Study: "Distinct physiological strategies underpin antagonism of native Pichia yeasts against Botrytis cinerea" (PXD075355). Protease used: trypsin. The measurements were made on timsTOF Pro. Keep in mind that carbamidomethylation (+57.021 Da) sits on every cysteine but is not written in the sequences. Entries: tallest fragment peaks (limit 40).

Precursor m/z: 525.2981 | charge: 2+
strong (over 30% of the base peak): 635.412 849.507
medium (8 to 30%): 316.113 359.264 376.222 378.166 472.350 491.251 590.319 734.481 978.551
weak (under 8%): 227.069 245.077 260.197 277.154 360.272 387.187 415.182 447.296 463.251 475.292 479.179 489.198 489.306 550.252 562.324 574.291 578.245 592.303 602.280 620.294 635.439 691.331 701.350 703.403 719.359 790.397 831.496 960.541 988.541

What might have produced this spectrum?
{"AEDVYLVIK": 0.99}

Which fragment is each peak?
m/z 849.507: y7+
m/z 635.412: y5+
m/z 734.481: y6+
m/z 491.251: int(DVYL)
m/z 316.113: b3+
m/z 378.166: int(DVY)
m/z 978.551: y8+
m/z 472.350: y4+
m/z 359.264: y3+
m/z 376.222: int(VYL)
m/z 960.541: y8-H2O+
m/z 387.187: a4+
m/z 277.154: int(YL)
m/z 260.197: y2+
m/z 831.496: y7-H2O+
m/z 475.292: int(VYLV)
m/z 415.182: b4+
m/z 691.331: b6+
m/z 489.306: int(YLVI)
m/z 550.252: a5+
m/z 245.077: int(ED)
m/z 578.245: b5+
m/z 790.397: b7+

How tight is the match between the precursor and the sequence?
The theoretical m/z is 525.2975, which gives an error of +1.1 ppm.

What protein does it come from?
DUF7907 domain-containing protein (DAPK24_023730, A0AAV5R2M8, Pichia kluyveri), residues 19 to 27.